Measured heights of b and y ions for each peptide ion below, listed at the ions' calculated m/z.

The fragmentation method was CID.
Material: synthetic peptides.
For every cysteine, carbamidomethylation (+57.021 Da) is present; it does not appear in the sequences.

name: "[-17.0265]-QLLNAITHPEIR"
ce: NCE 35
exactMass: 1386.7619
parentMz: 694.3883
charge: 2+
mz_values: [288.2030, 338.2074, 376.7061, 417.2456, 433.2481, 452.2504, 468.7667, 514.2984, 523.2875, 525.7881, 550.7904, 582.3302, 607.3324, 636.3715, 638.8723, 651.3573, 737.4192, 752.4050, 865.4890, 874.4781, 936.5261, 1050.5691, 1100.5735, 1213.6576]
intensity_values: [28, 5, 1, 3, 3, 14, 7, 88, 100, 17, 1, 14, 3, 10, 4, 49, 11, 92, 52, 26, 13, 4, 22, 7]
label: ["y2", "b3", "y6++", "y3", "y7++", "b4", "y8++", "y4", "b5", "y9++", "b10++", "y10++", "b11++", "b6", "y11++", "y5", "b7", "y6", "y7", "b8", "y8", "y9", "b10", "b11"]

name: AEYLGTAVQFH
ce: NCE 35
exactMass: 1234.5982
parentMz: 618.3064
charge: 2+
mz_values: [201.0870, 303.1452, 364.1503, 380.1928, 431.2037, 436.7349, 477.2344, 518.2665, 530.2722, 534.2559, 582.7878, 601.3093, 635.3035, 702.3569, 706.3406, 759.3784, 805.4091, 872.4625, 933.4677, 1035.5258, 1080.5360]
intensity_values: [6, 7, 37, 2, 22, 2, 27, 47, 33, 15, 11, 37, 9, 21, 15, 100, 16, 23, 5, 14, 4]
label: ["b2", "y2", "b3", "y7++", "y3", "y8++", "b4", "y9++", "y4", "b5", "y10++", "y5", "b6", "y6", "b7", "y7", "b8", "y8", "b9", "y9", "b10"]

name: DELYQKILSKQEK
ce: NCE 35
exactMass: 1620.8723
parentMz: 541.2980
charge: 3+
mz_values: [245.0768, 276.1554, 310.1741, 358.1609, 366.7162, 389.1925, 404.2140, 423.2582, 445.7346, 487.3057, 521.2242, 532.3090, 551.3350, 609.8401, 619.3409, 632.8666, 649.2828, 673.8694, 689.4086, 732.4250, 738.3907, 753.9299, 777.3777, 845.5091, 890.4618, 973.6041]
intensity_values: [20, 2, 2, 6, 3, 2, 2, 4, 1, 8, 6, 18, 7, 2, 21, 73, 4, 3, 100, 14, 8, 3, 3, 4, 5, 2]
label: ["b2", "y2", "y5++", "b3", "y6++", "b6++", "y3", "y7++", "b7++", "y8++", "b4", "y4", "y9++", "b10++", "y5", "y10++", "b5", "b11++", "y11++", "y6", "b12++", "y12++", "b6", "y7", "b7", "y8"]

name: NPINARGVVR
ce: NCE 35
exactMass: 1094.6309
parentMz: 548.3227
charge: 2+
mz_values: [175.1190, 212.1030, 274.1874, 325.1870, 329.2114, 333.6877, 373.2558, 386.2328, 411.7327, 430.2773, 439.2299, 442.7749, 461.2669, 491.3012, 510.2671, 586.3784, 657.4155, 666.3682, 723.3896, 771.4584, 822.4581, 884.5425, 921.5265]
intensity_values: [43, 5, 12, 24, 6, 2, 6, 8, 28, 43, 12, 20, 18, 41, 17, 6, 10, 20, 9, 13, 20, 4, 100]
label: ["y1", "b2", "y2", "b3", "y6++", "b6++", "y3", "y7++", "b8++", "y4", "b4", "y8++", "b9++", "y9++", "b5", "y5", "y6", "b6", "b7", "y7", "b8", "y8", "b9"]

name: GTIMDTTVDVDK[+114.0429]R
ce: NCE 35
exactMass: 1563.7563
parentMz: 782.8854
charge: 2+
mz_values: [272.1605, 403.2010, 417.2568, 473.7513, 518.2279, 524.2751, 532.2838, 581.7886, 619.2756, 631.3522, 647.3088, 703.8508, 720.3232, 746.3792, 754.3747, 819.3917, 845.4476, 934.4186, 946.4952, 1033.4871, 1047.5430, 1148.5140, 1162.5698, 1293.6104, 1390.6519]
intensity_values: [3, 4, 64, 1, 5, 2, 35, 3, 9, 28, 25, 18, 8, 100, 7, 9, 52, 7, 42, 7, 34, 12, 36, 12, 4]
label: ["b3", "b4", "y2", "y7++", "b5", "y8++", "y3", "y9++", "b6", "y4", "y10++", "y11++", "b7", "y5", "y12++", "b8", "y6", "b9", "y7", "b10", "y8", "b11", "y9", "y10", "b12"]

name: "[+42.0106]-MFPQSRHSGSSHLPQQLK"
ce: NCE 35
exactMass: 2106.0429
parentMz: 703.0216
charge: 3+
mz_values: [260.1969, 321.1267, 363.7291, 388.2554, 432.2585, 463.7187, 475.7745, 507.2347, 516.3140, 519.2905, 535.7454, 546.2381, 547.8013, 579.2615, 591.3173, 613.3668, 622.7775, 633.2701, 659.8467, 691.3069, 726.4509, 737.8973, 747.8489, 781.4133, 789.3712, 796.3754, 845.4426, 860.4047, 863.5098, 893.9690, 924.4339, 926.4301, 950.5418, 967.5032, 980.9760, 1013.4622, 1037.5739, 1070.4836, 1094.5953, 1157.5156, 1181.6273, 1244.5477, 1494.6907]
intensity_values: [2, 2, 1, 2, 4, 2, 2, 4, 2, 2, 3, 2, 3, 11, 14, 68, 2, 5, 4, 37, 20, 1, 39, 9, 4, 2, 6, 10, 7, 100, 23, 8, 4, 16, 21, 2, 2, 1, 3, 2, 2, 2, 2]
label: ["y2", "b2", "y6++", "y3", "y7++", "b7++", "y8++", "b8++", "y4", "y9++", "b9++", "b4", "y10++", "b10++", "y11++", "y5", "b11++", "b5", "y12++", "b12++", "y6", "y13++", "b13++", "y14++", "b6", "b14++", "y15++", "b15++", "y7", "y16++", "b16++", "b7", "y8", "y17++", "b17++", "b8", "y9", "b9", "y10", "b10", "y11", "b11", "b13"]

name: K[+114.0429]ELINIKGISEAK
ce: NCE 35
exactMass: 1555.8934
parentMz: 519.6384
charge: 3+
mz_values: [147.1128, 217.6159, 218.1499, 299.6816, 347.1925, 356.7030, 366.7162, 372.1878, 413.2451, 423.2582, 434.2245, 477.2926, 480.2797, 485.2718, 505.8033, 536.8217, 547.3086, 562.3453, 593.3637, 598.3559, 604.3301, 605.8613, 657.8850, 670.3826, 705.9012, 712.3988, 732.4250, 825.4828, 845.5091, 953.5778, 959.5520, 1123.6833]
intensity_values: [1, 2, 76, 2, 2, 2, 14, 16, 3, 10, 8, 4, 22, 16, 7, 17, 6, 8, 78, 23, 100, 34, 45, 68, 33, 20, 16, 42, 2, 2, 3, 1]
label: ["y1", "y4++", "y2", "b4++", "y3", "b5++", "y7++", "b2", "b6++", "y8++", "y4", "b7++", "y9++", "b3", "b8++", "y10++", "y5", "b9++", "y11++", "b4", "y6", "b10++", "y12++", "b11++", "b12++", "b5", "y7", "b6", "y8", "b7", "y9", "b9"]

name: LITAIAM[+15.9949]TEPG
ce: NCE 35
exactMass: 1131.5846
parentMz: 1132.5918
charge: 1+
mz_values: [512.3442, 583.3813, 621.2549, 730.4167, 734.3389, 831.4645, 906.4237, 960.5070, 1057.5598]
intensity_values: [2, 1, 1, 5, 2, 9, 2, 100, 16]
label: ["b5", "b6", "y6", "b7", "y7", "b8", "y9", "b9", "b10"]

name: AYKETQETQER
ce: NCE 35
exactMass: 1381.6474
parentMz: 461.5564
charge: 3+
mz_values: [175.1190, 216.6137, 235.1077, 267.1375, 297.1501, 304.1616, 331.6588, 361.1794, 363.2027, 395.6881, 425.7007, 432.2201, 446.2120, 476.2245, 492.2453, 510.7332, 533.2678, 540.2538, 574.7808, 593.2930, 604.7751, 656.3124, 662.3104, 721.3515, 850.3941]
intensity_values: [5, 1, 25, 8, 3, 13, 5, 37, 3, 5, 24, 32, 4, 14, 6, 3, 46, 8, 100, 8, 5, 22, 48, 11, 6]
label: ["y1", "y3++", "b2", "y4++", "b5++", "y2", "y5++", "b6++", "b3", "y6++", "b7++", "y3", "y7++", "b8++", "b4", "y8++", "y4", "b9++", "y9++", "b5", "b10++", "y10++", "y5", "b6", "b7"]

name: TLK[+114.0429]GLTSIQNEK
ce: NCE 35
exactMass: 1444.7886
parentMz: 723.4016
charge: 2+
mz_values: [390.1983, 457.2769, 514.2984, 518.2569, 616.3357, 627.3824, 631.3409, 650.3488, 672.8777, 718.3730, 815.4622, 819.4207, 928.5462, 932.5048, 989.5262, 1056.6047, 1170.6477, 1231.6641, 1299.6903]
intensity_values: [7, 32, 7, 10, 100, 14, 7, 2, 5, 1, 4, 29, 8, 7, 56, 5, 2, 5, 3]
label: ["y3", "b3", "b4", "y4", "y10++", "b5", "y5", "b11++", "y11++", "y6", "b7", "y7", "b8", "y8", "y9", "b9", "b10", "y10", "b11"]